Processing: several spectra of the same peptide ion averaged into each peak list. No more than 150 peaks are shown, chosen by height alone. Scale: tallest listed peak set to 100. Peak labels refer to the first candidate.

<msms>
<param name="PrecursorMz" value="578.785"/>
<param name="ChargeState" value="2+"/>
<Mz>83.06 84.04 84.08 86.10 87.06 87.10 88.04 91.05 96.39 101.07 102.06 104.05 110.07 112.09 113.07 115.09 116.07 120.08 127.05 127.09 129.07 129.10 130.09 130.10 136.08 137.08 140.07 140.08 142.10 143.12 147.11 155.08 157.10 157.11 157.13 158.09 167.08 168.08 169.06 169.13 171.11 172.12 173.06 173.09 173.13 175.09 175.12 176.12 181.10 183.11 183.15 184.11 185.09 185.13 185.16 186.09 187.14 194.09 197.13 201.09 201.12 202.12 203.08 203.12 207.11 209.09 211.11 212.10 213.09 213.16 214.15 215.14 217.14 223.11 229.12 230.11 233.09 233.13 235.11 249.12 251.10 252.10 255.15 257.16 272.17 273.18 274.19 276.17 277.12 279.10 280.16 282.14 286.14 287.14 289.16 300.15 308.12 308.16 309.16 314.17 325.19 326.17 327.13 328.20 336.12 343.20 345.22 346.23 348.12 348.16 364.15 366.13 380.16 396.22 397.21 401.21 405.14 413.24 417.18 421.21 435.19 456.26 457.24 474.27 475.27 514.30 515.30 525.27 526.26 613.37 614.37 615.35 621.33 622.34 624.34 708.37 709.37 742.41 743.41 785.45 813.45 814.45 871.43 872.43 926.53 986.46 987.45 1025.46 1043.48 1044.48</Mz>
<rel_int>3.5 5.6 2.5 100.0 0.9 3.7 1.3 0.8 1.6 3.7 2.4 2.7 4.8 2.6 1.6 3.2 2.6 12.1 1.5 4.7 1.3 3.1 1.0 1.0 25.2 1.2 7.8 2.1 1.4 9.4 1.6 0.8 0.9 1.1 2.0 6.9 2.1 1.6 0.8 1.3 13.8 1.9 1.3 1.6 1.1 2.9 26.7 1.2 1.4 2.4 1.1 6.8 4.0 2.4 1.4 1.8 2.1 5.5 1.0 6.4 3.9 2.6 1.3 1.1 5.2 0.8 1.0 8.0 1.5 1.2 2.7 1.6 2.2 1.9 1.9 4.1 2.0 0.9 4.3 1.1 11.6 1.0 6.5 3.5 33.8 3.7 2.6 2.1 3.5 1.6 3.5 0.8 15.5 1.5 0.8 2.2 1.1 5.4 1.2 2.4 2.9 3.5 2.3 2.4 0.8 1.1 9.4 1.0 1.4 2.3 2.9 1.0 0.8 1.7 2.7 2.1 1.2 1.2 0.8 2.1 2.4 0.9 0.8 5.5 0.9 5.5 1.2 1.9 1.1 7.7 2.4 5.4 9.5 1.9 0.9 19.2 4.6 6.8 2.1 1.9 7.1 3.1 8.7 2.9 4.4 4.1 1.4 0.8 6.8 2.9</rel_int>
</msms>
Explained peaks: 175.12 y1 | 274.19 y2 | 345.22 y3 | 474.27 y4 | 621.33 y5 | 708.37 y6 | 871.43 y7 | 986.46 y8 | 1043.48 y9 | 171.11 b2 | 286.14 b3 | 157.11 y1-H2O | 158.09 y1-NH3 | 257.16 y2-NH3 | 328.20 y3-NH3 | 456.26 y4-H2O | 457.24 y4-NH3 | 1025.46 y9-H2O | 143.12 a2 | 173.06 int GD | 173.09 int EA-CO | 201.09 int EA | 207.11 int SF-CO | 223.11 int YS-CO | 233.09 int YS-H2O | 235.11 int SF | 249.12 int FE-CO | 251.10 int YS | 277.12 int FE | 279.10 int DY | 282.14 int EAV-H2O | 300.15 int EAV | 336.12 int GDY | 348.12 int DYS-H2O | 348.16 int FEA | 364.15 int SFE | 366.13 int DYS | 435.19 int SFEA | 84.04 E-H2O immonium | 86.10 L/I immonium | 88.04 D immonium | 102.06 E immonium | 112.09 R-NH3 immonium | 120.08 F immonium | 136.08 Y immonium | 87.10 L/I immonium iso1 | 137.08 Y immonium iso1 | 172.12 b2 iso1 | 176.12 y1 iso1 | 252.10 int YS iso1 | 287.14 b3 iso1 | 346.23 y3 iso1 | 475.27 y4 iso1 | 622.34 y5 iso1 | 709.37 y6 iso1 | 872.43 y7 iso1 | 987.45 y8 iso1 | 1044.48 y9 iso1
Top candidate: LGDYSFEAVR - confident
PTMs: none
Chemical formula: C52H77N13O17
Theoretical neutral mass: 1155.5560 Da
Share of listed intensity explained: 59%

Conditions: Sampled organism(s): Escherichia coli. The spectra were recorded with HCD fragmentation.